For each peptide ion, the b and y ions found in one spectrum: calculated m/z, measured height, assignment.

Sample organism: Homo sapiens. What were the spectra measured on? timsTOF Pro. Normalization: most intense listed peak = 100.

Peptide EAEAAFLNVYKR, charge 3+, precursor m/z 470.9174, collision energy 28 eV
396.740	8	y_6(2+)
466.277	66	y_3
470.274	57	y_7(2+)
505.793	72	y_8(2+)
541.311	89	y_9(2+)
565.346	100	y_4
679.389	57	y_5
792.473	38	y_6
939.541	59	y_7

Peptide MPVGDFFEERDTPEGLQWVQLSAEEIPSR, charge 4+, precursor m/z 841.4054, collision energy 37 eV
328.169	20	b_3
359.204	29	y_3
365.690	18	y_6(2+)
385.190	32	b_4
401.209	12	y_7(2+)
472.288	67	y_4
500.217	9	b_5
501.267	27	y_9(2+)
565.296	11	y_10(2+)
601.330	34	y_5
604.774	13	b_10(2+)
614.830	32	y_11(2+)
647.286	24	b_6
712.811	17	b_12(2+)
730.373	83	y_6
761.338	19	b_13(2+)
794.354	5	b_7
801.410	45	y_7
825.859	22	b_14(2+)
854.370	24	b_15(2+)
888.442	100	y_8
910.912	40	b_16(2+)
921.473	5	y_16(2+)
974.941	38	b_17(2+)
1001.526	42	y_9
1020.523	9	y_18(2+)
1052.439	11	b_9
1067.981	22	b_18(2+)
1117.515	29	b_19(2+)
1129.585	32	y_10
1181.544	12	b_20(2+)
1228.653	24	y_11
1238.086	9	b_21(2+)
1317.121	15	b_23(2+)
1381.642	5	b_24(2+)
1414.733	5	y_12
1424.615	2	b_12

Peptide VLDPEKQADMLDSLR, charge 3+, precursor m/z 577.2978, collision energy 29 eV
302.177	85	y_5(2+)
328.187	57	b_3
375.235	88	y_3
490.262	73	y_4
554.282	59	b_5
588.806	68	y_10(2+)
603.346	100	y_5
653.327	34	y_11(2+)
682.377	54	b_6
701.853	75	y_12(2+)
734.387	93	y_6
759.367	83	y_13(2+)
815.909	81	y_14(2+)
849.413	56	y_7
920.451	93	y_8
996.500	37	b_9
1048.509	50	y_9
1176.604	92	y_10
1305.647	57	y_11

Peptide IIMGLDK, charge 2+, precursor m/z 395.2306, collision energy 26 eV
358.216	63	b_3
375.224	100	y_3
432.245	52	y_4
563.286	14	y_5
676.370	36	y_6

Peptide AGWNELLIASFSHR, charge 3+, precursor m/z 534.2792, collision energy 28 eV
312.178	33	y_2
317.159	59	y_5(2+)
352.677	60	y_6(2+)
399.210	57	y_3
409.219	60	y_7(2+)
522.303	37	y_9(2+)
546.278	29	y_4
558.231	41	b_5
633.310	95	y_5
643.846	41	y_11(2+)
671.315	34	b_6
704.347	100	y_6
736.886	39	y_12(2+)
784.399	32	b_7
817.432	82	y_7
930.516	45	y_8

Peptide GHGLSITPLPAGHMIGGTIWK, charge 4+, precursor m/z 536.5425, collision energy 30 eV
252.109	63	b_3
333.192	35	y_2
333.682	92	b_7(2+)
365.193	48	b_4
446.276	41	y_3
452.225	88	b_5
487.277	68	b_10(2+)
521.779	68	y_9(2+)
565.309	38	b_6
585.808	54	y_11(2+)
634.334	100	y_12(2+)
661.367	47	y_6
666.357	34	b_7
763.410	50	b_8
774.451	86	y_7
905.491	18	y_8

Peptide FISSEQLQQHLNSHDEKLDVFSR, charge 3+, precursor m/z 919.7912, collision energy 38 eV
261.160	100	b_2
348.192	47	b_3
409.219	50	y_3
497.272	77	y_8(2+)
508.288	32	y_4
554.785	58	y_9(2+)
623.315	59	y_5
666.831	71	y_11(2+)
692.325	36	b_6
736.399	60	y_6
780.394	93	y_13(2+)
848.924	7	y_14(2+)
912.953	70	y_15(2+)
976.982	60	y_16(2+)
1205.591	61	y_20(2+)
1248.611	46	b_21(2+)
1249.107	34	y_21(2+)
1305.649	41	y_22(2+)
1332.654	48	y_11

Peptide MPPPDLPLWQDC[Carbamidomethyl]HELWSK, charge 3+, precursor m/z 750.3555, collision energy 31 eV
326.153	66	b_3
533.308	100	y_4
751.348	53	y_11(2+)
799.410	57	y_6
959.440	47	y_7
962.457	28	y_15(2+)
1010.983	40	y_16(2+)
1059.509	45	y_17(2+)

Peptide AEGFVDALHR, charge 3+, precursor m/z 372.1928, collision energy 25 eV
258.108	100	b_3
312.178	29	y_2
425.262	42	y_3
496.299	97	y_4
611.326	95	y_5
710.394	54	y_6

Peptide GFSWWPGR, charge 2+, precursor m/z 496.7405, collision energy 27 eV
329.193	100	y_3
515.273	58	y_4
664.288	66	b_5
701.352	11	y_5
788.384	66	y_6

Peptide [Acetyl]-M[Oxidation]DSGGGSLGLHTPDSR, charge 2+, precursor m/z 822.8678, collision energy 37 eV
262.151	70	y_2
377.178	38	y_3
449.134	54	b_4
474.231	100	y_4
575.278	50	y_5
650.209	40	b_7
712.337	41	y_6
820.314	58	b_9
825.421	51	y_7
882.443	41	y_8
933.398	74	b_10
995.527	54	y_9
1070.457	47	b_11
1171.505	61	b_12

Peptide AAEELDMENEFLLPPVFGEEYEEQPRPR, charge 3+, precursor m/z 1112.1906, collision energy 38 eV
514.251	50	b_5
629.278	55	b_6
768.857	92	y_12(2+)
889.361	48	b_8
915.444	25	y_15(2+)
971.987	100	y_16(2+)
1102.063	67	y_18(2+)
1166.584	52	y_19(2+)
1223.605	56	y_20(2+)